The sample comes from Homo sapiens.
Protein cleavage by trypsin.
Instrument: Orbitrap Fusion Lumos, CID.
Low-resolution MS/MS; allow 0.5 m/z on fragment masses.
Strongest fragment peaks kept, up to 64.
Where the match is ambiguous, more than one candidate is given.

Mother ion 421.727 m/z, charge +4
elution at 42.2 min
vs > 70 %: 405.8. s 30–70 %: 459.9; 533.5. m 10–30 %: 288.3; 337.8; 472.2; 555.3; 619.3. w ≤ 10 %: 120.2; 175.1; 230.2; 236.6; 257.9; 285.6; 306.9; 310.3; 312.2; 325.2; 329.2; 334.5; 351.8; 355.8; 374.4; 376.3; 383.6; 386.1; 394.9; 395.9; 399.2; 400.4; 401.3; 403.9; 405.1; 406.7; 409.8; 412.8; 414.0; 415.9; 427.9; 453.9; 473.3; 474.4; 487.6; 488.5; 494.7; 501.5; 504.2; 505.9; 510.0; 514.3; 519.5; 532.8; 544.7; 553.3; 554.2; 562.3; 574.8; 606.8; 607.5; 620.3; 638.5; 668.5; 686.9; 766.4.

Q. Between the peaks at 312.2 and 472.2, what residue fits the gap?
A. Observed difference: 160.0. Matching residue: cysteine (C) with carbamidomethylation. Residue mass: 160.0.

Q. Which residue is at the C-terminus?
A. That is arginine (R).

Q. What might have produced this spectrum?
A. [TMT6plex]-SK[TMT6plex]PM[Oxidation]FFC[Carbamidomethyl]HR - very high, 99%

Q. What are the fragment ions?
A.
| m/z | ion |
|---|---|
| 120.2 | imm F |
| 175.1 | y1 |
| 310.3 | y4^2 |
| 312.2 | y2 |
| 337.8 | b2^2 or y7^3 |
| 459.9 | b4^2 |
| 472.2 | y3 |
| 473.3 | y3 13C |
| 533.5 | b5^2 |
| 606.8 | b6^2 |
| 619.3 | y4 |
| 620.3 | y4 13C |
| 766.4 | y5 |